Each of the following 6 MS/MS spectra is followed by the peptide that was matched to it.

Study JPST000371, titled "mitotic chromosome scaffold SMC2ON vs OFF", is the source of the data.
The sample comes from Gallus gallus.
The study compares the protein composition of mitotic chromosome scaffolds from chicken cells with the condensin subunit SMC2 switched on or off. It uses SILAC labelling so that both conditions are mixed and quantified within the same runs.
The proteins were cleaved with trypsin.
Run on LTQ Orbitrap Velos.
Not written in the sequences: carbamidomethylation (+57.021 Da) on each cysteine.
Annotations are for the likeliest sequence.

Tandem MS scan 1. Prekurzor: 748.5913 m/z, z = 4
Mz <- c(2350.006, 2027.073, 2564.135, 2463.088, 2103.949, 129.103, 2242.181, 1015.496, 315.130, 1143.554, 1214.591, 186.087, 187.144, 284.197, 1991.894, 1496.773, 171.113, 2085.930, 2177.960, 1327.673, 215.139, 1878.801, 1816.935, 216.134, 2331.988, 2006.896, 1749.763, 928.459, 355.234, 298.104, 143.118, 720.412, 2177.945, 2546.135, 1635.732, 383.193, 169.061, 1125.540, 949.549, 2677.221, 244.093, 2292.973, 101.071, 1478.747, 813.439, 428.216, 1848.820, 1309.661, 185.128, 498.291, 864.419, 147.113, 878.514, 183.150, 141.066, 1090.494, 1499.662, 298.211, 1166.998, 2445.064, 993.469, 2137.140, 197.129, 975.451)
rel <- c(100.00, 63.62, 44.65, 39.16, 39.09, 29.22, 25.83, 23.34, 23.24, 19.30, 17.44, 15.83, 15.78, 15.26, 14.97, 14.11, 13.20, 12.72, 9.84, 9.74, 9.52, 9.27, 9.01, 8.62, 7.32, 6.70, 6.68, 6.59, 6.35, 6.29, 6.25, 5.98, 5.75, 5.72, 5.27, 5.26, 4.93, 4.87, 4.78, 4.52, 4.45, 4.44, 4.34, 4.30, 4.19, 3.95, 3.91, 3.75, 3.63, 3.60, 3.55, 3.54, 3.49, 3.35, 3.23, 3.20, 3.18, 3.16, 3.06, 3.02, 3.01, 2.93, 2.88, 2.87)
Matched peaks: imm Q 101.071, y1-H2O 129.103, internal LG-CO 143.118, y1 147.113, b2-NH3 169.061, internal LG 171.113, b2 186.087, internal IT-CO 187.144, internal IT-H2O 197.129, internal IT 215.139, internal NE 244.093, b3-NH3 298.104, b3 315.130, b4 428.216, y6 864.419, y7-H2O 975.451, y7 993.469, y20-NH3(2+) 1166.998, y13 1635.732, y14 1749.763, y15 1878.801, y16 1991.894, y18 2177.960, y19 2292.973, y20-H2O 2331.988, y20 2350.006, y21-H2O 2445.064, y21 2463.088, y22-H2O 2546.135, y22 2564.135, y23 2677.221
Assignment: ANEITLGDGELENHSSTTEELRQCCK
Confidence in the match: secure
Mods: only the fixed ones | Precursor error: +0.5 ppm | Protein: pre-rRNA 2'-O-ribose RNA methyltransferase FTSJ3 (FTSJ3, Q5ZKM1) | Measured neutral mass: 2990.336 Da | Stretches of unproven order: A1-N2, G9-E10, H14-E19, L21-C25

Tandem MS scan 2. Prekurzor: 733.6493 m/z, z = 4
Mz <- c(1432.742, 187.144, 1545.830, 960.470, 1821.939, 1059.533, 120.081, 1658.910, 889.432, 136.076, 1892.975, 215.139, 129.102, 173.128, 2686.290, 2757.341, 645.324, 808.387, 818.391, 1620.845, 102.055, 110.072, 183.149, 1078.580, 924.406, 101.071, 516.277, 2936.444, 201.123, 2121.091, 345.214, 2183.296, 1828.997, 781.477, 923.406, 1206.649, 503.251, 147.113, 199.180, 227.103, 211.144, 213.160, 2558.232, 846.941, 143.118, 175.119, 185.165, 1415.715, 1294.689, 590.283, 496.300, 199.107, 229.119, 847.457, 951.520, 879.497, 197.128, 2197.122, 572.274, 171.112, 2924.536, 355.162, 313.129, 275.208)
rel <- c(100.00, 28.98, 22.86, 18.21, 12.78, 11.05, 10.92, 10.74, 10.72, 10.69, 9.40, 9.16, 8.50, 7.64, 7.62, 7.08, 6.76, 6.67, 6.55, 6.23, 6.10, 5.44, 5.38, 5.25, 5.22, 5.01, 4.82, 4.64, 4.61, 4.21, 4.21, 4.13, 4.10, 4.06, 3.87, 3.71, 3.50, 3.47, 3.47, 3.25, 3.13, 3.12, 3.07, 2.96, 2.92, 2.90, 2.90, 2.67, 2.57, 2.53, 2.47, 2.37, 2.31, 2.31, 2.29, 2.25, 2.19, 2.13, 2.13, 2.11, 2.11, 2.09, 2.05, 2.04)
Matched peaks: imm Q 101.071, imm E 102.055, imm F 120.081, y1-H2O 129.102, imm Y 136.076, internal AV-CO 143.118, y1 147.113, internal AV 171.112, internal IP-CO 183.149, internal VL-CO 185.165, a2 187.144, b2-H2O 197.128, internal PE-CO 199.107, internal VE-CO 201.123, internal IP 211.144, internal VL 213.160, b2 215.139, internal PE 227.103, internal VE 229.119, y2 275.208, internal PEQ 355.162, internal PIYE 503.251, internal PIYES 590.283, y16(2+) 879.497, y10 1078.580, y11 1206.649, y13-NH3 1415.715, y13 1432.742, y14 1545.830, y15 1658.910
Assignment: TIPIYESVEAAVLLPEQGDFSQLGVKK
Confidence in the match: probable
Mods: none | Precursor error: +1.4 ppm | Measured neutral mass: 2930.568 Da | Stretches of unproven order: T1-I2, P3-A11, P15-E16, G18-V25

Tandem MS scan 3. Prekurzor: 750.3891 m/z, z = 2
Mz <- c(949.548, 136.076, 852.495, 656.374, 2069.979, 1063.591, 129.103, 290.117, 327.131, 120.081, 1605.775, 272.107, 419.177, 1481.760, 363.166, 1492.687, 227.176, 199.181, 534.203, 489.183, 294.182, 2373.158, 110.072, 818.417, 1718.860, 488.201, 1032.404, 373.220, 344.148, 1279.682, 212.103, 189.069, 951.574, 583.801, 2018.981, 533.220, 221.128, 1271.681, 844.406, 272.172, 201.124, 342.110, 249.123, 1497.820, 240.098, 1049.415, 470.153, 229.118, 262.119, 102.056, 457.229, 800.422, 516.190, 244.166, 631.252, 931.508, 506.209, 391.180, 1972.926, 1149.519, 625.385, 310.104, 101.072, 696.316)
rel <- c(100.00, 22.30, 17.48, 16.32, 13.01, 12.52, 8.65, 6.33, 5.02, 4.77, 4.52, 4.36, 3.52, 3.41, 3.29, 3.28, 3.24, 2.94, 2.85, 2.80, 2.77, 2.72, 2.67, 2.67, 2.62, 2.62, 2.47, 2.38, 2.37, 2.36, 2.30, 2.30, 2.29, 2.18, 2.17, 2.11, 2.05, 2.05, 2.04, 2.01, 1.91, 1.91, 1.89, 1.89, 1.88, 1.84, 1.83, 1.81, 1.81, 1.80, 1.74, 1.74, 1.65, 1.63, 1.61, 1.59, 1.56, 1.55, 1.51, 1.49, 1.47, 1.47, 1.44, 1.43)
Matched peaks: imm F 120.081, b2 189.069, internal VT 201.124, internal NP 212.103, internal TF-CO 221.128, internal TF 249.123, a3 262.119, b3-H2O 272.107, y2 272.172, b3 290.117, internal PPV 294.182, internal TFN 363.166, y3 373.220, b4-H2O 419.177, b5-H2O 533.220, b5-NH3 534.203, b6-NH3 631.252, y6 656.374, b8 844.406, y8 852.495, y9 949.548, y10 1063.591
Assignment: GMTFNPPVPSVTPR
Confidence in the match: secure
Mods: none | Precursor error: +2.3 ppm | Protein: Nucleolar complex protein 3 homolog (NOC3L, A0A8V0Z576) | Measured neutral mass: 1498.764 Da | Stretches of unproven order: G1-M2, P7-V8, P9-V11, P13-R14

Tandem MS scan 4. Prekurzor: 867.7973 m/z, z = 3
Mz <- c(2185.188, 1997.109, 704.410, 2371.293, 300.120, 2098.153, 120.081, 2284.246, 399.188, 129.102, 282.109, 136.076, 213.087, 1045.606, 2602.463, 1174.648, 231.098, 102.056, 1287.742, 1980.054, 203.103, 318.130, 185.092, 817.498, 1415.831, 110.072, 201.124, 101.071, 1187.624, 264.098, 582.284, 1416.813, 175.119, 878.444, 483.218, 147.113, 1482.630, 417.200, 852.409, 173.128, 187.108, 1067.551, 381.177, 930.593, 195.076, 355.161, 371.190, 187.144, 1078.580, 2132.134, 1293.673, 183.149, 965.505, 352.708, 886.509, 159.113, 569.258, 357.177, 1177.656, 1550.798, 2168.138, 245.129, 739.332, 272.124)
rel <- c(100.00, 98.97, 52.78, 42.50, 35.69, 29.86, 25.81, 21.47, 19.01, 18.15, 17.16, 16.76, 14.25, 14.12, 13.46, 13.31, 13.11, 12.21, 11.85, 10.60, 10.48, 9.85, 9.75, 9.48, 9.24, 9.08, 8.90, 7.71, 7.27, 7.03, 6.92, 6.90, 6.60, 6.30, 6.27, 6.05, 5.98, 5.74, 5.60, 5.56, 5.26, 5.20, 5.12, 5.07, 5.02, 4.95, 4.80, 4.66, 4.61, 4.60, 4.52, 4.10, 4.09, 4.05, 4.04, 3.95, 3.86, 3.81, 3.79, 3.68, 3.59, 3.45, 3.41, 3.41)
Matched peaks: imm Q 101.071, a1 102.056, imm F 120.081, internal SV-CO 159.113, y1 175.119, internal SV 187.108, a2 203.103, b2-H2O 213.087, b2 231.098, b3-H2O 300.120, b3 318.130, y6(2+) 352.708, internal PEQ 355.161, b4-H2O 399.188, b4 417.200, internal PEQQ 483.218, y6 704.410, y7 817.498, y9 1045.606, y10 1174.648, y11 1287.742, y12 1415.831, y17 1997.109, y18 2098.153, y19 2185.188, y20 2284.246, y21 2371.293
Assignment: (+42.01)-STSVSTPEQQVKLEDILPLAFTR
Confidence in the match: secure
Mods: acetylation on the N-terminus | Precursor error: +0.1 ppm | Protein: Heterochromatin protein 1-binding protein 3 (HP1BP3, Q5ZM33) | Measured neutral mass: 2600.370 Da | Stretches of unproven order: S1-T2, P7-V11, D15-I16, P18-T22

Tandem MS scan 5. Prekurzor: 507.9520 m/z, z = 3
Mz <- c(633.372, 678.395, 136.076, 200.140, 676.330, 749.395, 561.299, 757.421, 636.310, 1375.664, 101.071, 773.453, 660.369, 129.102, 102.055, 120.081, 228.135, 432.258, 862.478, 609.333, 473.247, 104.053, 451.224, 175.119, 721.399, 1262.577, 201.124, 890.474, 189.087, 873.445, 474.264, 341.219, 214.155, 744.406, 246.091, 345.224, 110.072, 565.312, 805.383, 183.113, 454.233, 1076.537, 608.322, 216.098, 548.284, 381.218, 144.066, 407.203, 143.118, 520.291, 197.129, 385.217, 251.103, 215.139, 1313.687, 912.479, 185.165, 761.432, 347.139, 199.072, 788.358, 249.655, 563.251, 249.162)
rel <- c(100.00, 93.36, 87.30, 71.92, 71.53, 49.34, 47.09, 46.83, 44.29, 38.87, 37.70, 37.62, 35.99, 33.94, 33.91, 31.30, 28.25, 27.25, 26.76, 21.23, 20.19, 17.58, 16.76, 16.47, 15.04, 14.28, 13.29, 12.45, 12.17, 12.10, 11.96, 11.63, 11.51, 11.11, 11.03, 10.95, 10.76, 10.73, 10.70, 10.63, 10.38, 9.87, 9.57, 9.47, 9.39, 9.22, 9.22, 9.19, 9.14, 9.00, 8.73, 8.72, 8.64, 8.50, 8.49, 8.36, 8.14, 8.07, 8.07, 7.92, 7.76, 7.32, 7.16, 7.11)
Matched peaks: imm E 102.055, imm Y 136.076, y1 175.119, y3 345.224, y4 432.258, b4 473.247, y5 561.299, b5 636.310, y6 660.369, a6 721.399, b6 749.395, y7 773.453, b7 862.478
Assignment: RTNTYILVESGLR
Confidence in the match: secure
Mods: none | Precursor error: +2.0 ppm | Protein: UTP20 small subunit processome component (UTP20, A0A8V0YC22) | Measured neutral mass: 1520.834 Da | Stretches of unproven order: R1-T4, G11-L12

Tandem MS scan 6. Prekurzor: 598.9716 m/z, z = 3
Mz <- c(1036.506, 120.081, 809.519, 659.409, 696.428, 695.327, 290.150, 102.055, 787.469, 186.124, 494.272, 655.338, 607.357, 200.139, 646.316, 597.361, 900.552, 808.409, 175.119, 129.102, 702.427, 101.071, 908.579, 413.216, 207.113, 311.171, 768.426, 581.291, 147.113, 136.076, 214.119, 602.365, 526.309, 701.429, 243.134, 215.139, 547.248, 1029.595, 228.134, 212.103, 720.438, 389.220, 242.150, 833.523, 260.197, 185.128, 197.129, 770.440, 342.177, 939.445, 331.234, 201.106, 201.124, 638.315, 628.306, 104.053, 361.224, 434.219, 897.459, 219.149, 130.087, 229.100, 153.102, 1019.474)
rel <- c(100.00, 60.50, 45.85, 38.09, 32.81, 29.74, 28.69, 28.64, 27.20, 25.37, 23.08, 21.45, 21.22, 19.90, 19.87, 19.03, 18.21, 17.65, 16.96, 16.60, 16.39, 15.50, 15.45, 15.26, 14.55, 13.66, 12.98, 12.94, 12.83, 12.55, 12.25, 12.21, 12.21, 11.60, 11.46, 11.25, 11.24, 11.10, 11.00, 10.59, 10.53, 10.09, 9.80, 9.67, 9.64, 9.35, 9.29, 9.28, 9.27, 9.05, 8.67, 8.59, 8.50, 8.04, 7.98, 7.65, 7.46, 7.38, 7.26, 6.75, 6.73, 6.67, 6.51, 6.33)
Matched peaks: imm Q 101.071, imm M 104.053, imm F 120.081, y1 175.119, internal PNV 311.171, y3 434.219, b5 547.248, y4 581.291, b6-H2O 628.306, b6 646.316, y5 695.327, y6 808.409, y7 939.445, y8-NH3 1019.474, y8 1036.506
Assignment: FTSPNVLPMINFMQR
Confidence in the match: secure
Mods: none | Precursor error: -1.5 ppm | Measured neutral mass: 1793.893 Da | Stretches of unproven order: F1-N5, M13-Q14